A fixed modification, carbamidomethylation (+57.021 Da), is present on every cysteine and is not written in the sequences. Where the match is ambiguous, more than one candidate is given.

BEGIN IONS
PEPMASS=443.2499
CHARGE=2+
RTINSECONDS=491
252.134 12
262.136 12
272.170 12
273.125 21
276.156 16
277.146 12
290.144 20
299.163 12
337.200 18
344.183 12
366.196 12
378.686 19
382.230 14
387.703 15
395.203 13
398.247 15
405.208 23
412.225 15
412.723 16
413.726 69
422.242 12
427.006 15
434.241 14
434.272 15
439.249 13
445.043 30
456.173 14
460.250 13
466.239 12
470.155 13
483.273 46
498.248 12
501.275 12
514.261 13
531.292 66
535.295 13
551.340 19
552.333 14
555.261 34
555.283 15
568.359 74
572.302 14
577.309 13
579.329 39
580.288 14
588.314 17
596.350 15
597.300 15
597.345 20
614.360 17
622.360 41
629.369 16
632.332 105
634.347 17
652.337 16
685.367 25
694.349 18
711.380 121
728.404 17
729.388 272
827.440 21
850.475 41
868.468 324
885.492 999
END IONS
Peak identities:
y2 +DR 290.144
y4 +GL 460.250
y5 +A 531.292
y6 +T 632.332
y7 +P 729.388
b5 483.273
b6 +L 596.350
b7 +D 711.380
y5-NH3 514.261
b3-H2O 337.200
b5-NH3 466.239
b6-NH3 579.329
b7-NH3 694.349
a6 568.359
parent-H2O^2+ 434.241
parent 885.492
Candidate sequences:
1. RPTAGLDR [0.99]
Modifications: none; Calculated mass: 884.4828 Da; Precursor mass error: +2.7 ppm; Bonds covered: 7 of 7; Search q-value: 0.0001; Protein match: Dehydratase, IlvD/Edd family (BruAb2_0293, Q579F7); Observed mass: 884.485 Da

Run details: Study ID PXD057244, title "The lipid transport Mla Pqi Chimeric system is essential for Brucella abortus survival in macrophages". This one is from Brucella abortus. Sample conditions: material: cell lysate; extract: Strep-tag affinity pull-down of MpcA (MagStrep XT beads). Proteins were proteolysed with trypsin. The mass spectrometer used for acquisition was timsTOF Pro.